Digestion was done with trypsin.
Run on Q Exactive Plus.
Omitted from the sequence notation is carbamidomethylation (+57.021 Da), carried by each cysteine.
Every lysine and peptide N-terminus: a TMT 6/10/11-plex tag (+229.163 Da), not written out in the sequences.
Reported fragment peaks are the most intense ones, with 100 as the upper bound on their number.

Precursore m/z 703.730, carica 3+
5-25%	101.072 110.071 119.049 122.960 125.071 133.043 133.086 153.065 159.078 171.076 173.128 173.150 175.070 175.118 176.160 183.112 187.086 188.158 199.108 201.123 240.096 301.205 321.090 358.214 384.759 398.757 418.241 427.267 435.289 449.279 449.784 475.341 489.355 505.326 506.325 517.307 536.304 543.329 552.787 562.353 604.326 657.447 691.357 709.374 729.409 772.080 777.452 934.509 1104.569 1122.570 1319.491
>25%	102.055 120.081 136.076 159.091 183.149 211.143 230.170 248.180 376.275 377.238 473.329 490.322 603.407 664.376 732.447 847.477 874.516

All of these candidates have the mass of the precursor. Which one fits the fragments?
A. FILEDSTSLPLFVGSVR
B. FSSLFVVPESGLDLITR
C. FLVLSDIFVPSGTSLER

A.

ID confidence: secure
What each peak is: 102.055 = imm E, 120.081 = imm F, 175.118 = y1, 230.170 = cleaved tag, 358.214 = int. PLF, 377.238 = b1, 418.241 = y4, 490.322 = b2, 517.307 = y5, 603.407 = b3, 664.376 = y6, 732.447 = b4, 777.452 = y7, 847.477 = b5, 874.516 = y8, 934.509 = b6, 1104.569 = b8-H2O, 1122.570 = b8